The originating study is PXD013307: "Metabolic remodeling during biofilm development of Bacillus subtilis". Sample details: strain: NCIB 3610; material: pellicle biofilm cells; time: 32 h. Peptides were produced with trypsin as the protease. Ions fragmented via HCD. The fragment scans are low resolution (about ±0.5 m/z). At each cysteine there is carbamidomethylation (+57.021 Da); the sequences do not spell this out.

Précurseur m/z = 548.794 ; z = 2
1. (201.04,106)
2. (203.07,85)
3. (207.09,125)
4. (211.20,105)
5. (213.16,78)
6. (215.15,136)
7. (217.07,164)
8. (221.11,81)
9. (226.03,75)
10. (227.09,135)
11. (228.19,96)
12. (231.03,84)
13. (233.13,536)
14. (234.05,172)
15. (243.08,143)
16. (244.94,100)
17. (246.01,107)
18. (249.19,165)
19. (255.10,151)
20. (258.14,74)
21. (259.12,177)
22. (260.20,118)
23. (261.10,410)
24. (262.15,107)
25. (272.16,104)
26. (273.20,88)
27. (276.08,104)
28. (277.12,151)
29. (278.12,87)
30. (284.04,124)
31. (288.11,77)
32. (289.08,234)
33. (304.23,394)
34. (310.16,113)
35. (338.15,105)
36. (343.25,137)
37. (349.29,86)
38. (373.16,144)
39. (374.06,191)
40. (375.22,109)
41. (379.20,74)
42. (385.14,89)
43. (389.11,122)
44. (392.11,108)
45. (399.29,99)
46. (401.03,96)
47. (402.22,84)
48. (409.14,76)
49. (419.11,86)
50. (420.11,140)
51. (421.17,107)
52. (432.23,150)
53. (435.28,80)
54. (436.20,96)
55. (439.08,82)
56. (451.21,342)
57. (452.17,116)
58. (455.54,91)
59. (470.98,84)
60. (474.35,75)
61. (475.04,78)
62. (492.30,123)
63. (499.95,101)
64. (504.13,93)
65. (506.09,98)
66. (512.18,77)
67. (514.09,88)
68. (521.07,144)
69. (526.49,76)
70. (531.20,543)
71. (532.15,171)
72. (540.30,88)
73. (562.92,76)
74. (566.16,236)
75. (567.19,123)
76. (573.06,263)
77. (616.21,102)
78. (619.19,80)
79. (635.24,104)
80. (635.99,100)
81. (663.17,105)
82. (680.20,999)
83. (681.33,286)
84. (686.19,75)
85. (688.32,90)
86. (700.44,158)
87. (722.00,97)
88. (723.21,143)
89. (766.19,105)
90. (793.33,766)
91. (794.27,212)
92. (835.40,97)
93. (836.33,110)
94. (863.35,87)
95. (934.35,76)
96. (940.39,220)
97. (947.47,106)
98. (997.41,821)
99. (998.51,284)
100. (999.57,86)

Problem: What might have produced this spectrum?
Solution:
#1 VGFINDLYR (0.99)

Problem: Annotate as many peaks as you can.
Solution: 276.08 = a3, 304.23 = b3, 338.15 = y2, 451.21 = y3, 452.17 = y3 isotope, 531.20 = b5, 532.15 = b5 isotope, 566.16 = y4, 680.20 = y5, 681.33 = y5 isotope, 793.33 = y6, 794.27 = y6 isotope, 940.39 = y7, 997.41 = y8, 998.51 = y8 isotope